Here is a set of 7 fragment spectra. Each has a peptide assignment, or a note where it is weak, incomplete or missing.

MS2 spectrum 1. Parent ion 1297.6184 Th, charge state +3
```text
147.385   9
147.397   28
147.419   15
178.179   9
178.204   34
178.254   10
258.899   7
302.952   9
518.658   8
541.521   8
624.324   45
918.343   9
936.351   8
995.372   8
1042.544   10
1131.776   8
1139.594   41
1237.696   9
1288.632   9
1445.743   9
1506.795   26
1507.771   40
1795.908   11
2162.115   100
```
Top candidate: SGGSGETSDSAIATIGSTM[+15.9949]PPTATSTPGVNPFTGLPHSQR with an M+3 precursor, probability 60%
Annotation: y5 at 624.324; b11-H2O at 918.343; b11 at 936.351; y9 at 1042.544; y10 at 1139.594; y14 at 1506.795; y17 at 1795.908; y21 at 2162.115

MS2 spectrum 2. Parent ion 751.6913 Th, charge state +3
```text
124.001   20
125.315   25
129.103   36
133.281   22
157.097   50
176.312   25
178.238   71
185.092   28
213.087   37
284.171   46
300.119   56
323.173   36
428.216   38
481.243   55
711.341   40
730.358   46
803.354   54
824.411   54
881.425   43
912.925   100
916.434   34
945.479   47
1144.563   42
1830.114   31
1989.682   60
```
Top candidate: SPDKPADLHM[+15.9949]VEIMEMQHK with an M+1 precursor, probability 99%
Annotation: y1-H2O at 129.103; a2 at 157.097; b2 at 185.092; internal PD at 213.087; y2 at 284.171; b3 at 300.119; b4 at 428.216; b9(2+) at 481.243; b7 at 711.341; y6 at 803.354; b8 at 824.411; y15(2+) at 912.925; y7 at 916.434; y9 at 1144.563

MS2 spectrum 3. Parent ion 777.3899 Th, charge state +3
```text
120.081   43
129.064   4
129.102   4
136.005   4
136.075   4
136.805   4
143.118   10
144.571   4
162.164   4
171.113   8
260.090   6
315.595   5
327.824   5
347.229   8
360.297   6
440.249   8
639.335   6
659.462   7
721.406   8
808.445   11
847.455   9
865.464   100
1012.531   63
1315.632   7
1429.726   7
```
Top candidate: AVSSLAQGLTSN[+0.9840]GMFGSSSSLLSK, probability 85%
Annotation: immonium F at 120.081; y1-H2O at 129.102; a2 at 143.118; b2 at 171.113; internal SN[+0.9840]G at 260.090; y3 at 347.229; b5-H2O at 440.249; y7 at 721.406; y8 at 808.445; y9-H2O at 847.455; y9 at 865.464; y10 at 1012.531; y13 at 1315.632

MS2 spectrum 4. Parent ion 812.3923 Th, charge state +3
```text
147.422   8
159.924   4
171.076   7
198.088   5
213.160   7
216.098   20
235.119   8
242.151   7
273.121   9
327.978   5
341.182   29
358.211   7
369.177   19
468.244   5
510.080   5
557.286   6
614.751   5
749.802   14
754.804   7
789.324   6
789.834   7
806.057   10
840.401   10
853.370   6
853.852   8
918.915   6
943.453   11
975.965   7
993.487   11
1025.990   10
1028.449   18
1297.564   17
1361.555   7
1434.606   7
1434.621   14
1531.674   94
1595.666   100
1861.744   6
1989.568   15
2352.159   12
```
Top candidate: QSGIVLLQPHGM[+15.9949]EGMGPEHSSAR with an M+1 precursor, probability 85%
Annotation: b2-H2O at 198.088; internal IV at 213.160; b2 at 216.098; internal PH at 235.119; internal LQ at 242.151; b3 at 273.121; b4-NH3 at 369.177; b5-NH3 at 468.244; y5 at 557.286; y14(2+) at 749.802; y15-H2O(2+) at 789.324; y15-NH3(2+) at 789.834; precursor-H2O(3+) at 806.057; y8 at 840.401; y16-H2O(2+) at 853.370; y16-NH3(2+) at 853.852; y17(2+) at 918.915; y10 at 1028.449; y13-CH4SO at 1297.564; y13 at 1361.555; y14-CH4SO at 1434.621; y15-CH4SO at 1531.674; y15 at 1595.666

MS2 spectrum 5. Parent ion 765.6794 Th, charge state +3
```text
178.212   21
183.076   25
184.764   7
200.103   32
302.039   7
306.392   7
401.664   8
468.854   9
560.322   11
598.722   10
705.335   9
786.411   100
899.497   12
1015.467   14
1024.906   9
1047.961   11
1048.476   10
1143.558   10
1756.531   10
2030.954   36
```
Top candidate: AQPM[+15.9949]GYGYHEEDIPEQGSLR with an M+2 precursor, probability 85%
Annotation: b2-NH3 at 183.076; b2 at 200.103; y5 at 560.322; y12(2+) at 705.335; y7 at 786.411; y8 at 899.497; y10 at 1143.558

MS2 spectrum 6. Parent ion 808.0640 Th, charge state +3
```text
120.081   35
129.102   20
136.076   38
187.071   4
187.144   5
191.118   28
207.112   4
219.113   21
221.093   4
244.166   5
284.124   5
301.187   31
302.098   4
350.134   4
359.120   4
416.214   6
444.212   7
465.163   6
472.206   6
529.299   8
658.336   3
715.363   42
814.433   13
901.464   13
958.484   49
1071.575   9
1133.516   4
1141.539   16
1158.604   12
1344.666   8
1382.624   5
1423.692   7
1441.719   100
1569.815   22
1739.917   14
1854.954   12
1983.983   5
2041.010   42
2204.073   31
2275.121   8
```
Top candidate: FAYGEN[+0.9840]GLKPGESLGSVGELDGPK, probability 95%
Annotation: immonium F at 120.081; y1-H2O at 129.102; immonium Y at 136.076; internal GE at 187.071; a2 at 191.118; b2 at 219.113; internal YG at 221.093; y2 at 244.166; internal PGE at 284.124; y3 at 301.187; internal GEN[+0.9840] at 302.098; internal YGE at 350.134; internal GEN[+0.9840]G at 359.120; y4 at 416.214; internal YGEN[+0.9840] at 465.163; y5 at 529.299; y6 at 658.336; y7 at 715.363; y8 at 814.433; y9 at 901.464; y10 at 958.484; y11 at 1071.575; y12 at 1158.604; y14 at 1344.666; y15 at 1441.719; y16 at 1569.815; y18 at 1739.917; y19 at 1854.954; y20 at 1983.983; y21 at 2041.010; y22 at 2204.073; y23 at 2275.121

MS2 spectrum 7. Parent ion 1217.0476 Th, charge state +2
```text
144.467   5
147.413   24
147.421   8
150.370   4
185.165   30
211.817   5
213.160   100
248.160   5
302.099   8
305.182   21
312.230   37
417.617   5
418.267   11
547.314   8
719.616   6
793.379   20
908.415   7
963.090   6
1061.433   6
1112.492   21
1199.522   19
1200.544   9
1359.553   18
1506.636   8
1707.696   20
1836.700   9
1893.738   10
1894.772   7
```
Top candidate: VLVIN[+0.9840]GEGGSFC[+57.0215]SGFDMDEIGTK, probability 90%
Annotation: a2 at 185.165; b2 at 213.160; y2 at 248.160; internal N[+0.9840]GE at 302.099; y3 at 305.182; b3 at 312.230; y4 at 418.267; y5 at 547.314; y7 at 793.379; y8 at 908.415; y20(2+) at 1061.433; y10 at 1112.492; y11 at 1199.522; y12 at 1359.553; y13 at 1506.636; y16 at 1707.696; y18 at 1893.738

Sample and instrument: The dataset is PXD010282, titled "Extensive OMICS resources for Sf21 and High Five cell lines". The study covers Spodoptera frugiperda and Trichoplusia ni. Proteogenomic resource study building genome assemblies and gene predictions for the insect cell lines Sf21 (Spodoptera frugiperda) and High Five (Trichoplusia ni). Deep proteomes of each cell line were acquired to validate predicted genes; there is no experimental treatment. Cell pellets lysed by sonication in RapiGest, reduced/alkylated, TCA precipitated, LysC/trypsin digested, HLB desalted, offline high-pH RP fractionation into 10 pooled fractions; nanoLC-MS/MS DDA HCD on Orbitrap Fusion Lumos. Proteolysis was carried out with trypsin. Where isotope peaks gave a fragment's charge, it was converted to its singly charged m/z.